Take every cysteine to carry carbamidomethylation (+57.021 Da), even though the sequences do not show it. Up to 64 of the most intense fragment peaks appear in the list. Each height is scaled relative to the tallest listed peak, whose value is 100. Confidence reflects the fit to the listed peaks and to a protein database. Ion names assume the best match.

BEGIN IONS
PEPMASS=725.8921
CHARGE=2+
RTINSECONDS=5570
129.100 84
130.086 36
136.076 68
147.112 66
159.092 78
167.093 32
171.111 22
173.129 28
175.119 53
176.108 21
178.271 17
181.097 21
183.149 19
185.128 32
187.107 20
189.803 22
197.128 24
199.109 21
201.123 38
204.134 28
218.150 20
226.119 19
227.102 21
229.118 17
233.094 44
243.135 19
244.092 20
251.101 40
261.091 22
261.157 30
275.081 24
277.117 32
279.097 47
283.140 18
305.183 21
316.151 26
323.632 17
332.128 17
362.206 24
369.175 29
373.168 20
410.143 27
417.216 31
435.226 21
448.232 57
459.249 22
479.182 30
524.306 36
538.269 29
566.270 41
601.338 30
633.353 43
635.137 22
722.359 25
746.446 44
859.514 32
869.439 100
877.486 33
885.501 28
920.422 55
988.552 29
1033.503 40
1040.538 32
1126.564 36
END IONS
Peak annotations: 147.11 (y1 +K); 261.16 (y2 +N); 362.21 (y3 +T); 633.35 (y6 +GTI); 746.45 (y7 +I); 859.51 (y8 +I); 988.55 (y9 +E); 201.12 (b2 +IS); 316.15 (b3 +D); 130.09 (y1-NH3); 173.13 (a2)
Rank 1: ISDFEIIGTITNK 99%
Elemental formula: C65H107N15O22
Monoisotopic mass: 1449.7715 Da
Error: -1.3 ppm
Backbone bonds with an ion: 9 of 12
From protein: Uncharacterized protein (g.37955, A0A1B6GYM4)
Protein positions: 237-249
Residues the ladder does not order: I1-S2, G8-I10

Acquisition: The protease used was trypsin. For these measurements the instrument was Orbitrap Fusion Lumos.